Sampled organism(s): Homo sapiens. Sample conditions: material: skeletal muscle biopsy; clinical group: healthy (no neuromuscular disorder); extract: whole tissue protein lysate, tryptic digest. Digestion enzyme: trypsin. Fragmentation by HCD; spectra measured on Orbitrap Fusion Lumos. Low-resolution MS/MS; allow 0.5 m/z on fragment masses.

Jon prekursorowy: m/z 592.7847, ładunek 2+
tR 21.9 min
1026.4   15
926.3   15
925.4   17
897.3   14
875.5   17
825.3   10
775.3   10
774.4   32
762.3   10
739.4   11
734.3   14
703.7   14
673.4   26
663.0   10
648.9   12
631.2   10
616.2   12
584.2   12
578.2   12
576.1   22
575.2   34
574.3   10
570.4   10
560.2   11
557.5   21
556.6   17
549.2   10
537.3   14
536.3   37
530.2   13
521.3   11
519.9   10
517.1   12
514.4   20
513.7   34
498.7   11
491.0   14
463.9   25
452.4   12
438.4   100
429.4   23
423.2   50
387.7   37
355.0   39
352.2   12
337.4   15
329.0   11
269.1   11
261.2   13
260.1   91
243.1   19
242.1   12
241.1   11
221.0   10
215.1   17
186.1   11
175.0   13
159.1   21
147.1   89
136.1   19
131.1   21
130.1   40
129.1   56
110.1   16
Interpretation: ASC[Trioxidation]TTHLYIK - strong
Mods: trioxidation on C3 | Monoisotopic mass: 1183.5543 Da | Precursor mass error: +0.4 ppm | Intensity explained: 58% | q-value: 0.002 | From protein: Titin (TTN, Q8WZ42) | Location: 8783-8792 | Protein's organism: Homo sapiens | Measured neutral mass: 1183.555 Da | Stretches of unproven order: none
Peak identities: 110.1 H immonium | 129.1 y1-H2O | 136.1 Y immonium | 147.1 y1 | 159.1 b2 | 242.1 y2-H2O | 243.1 y2-NH3 | 260.1 y2 | 337.4 y5++ | 387.7 y6++ | 423.2 y3 | 438.4 y7++ | 513.7 y8++ | 536.3 y4 | 537.3 y4 iso1 | 557.5 y9++ | 631.2 b6-H2O | 673.4 y5 | 734.3 a7 | 762.3 b7 | 774.4 y6 | 775.3 y6 iso1 | 875.5 y7 | 897.3 a8 | 925.4 b8 | 1026.4 y8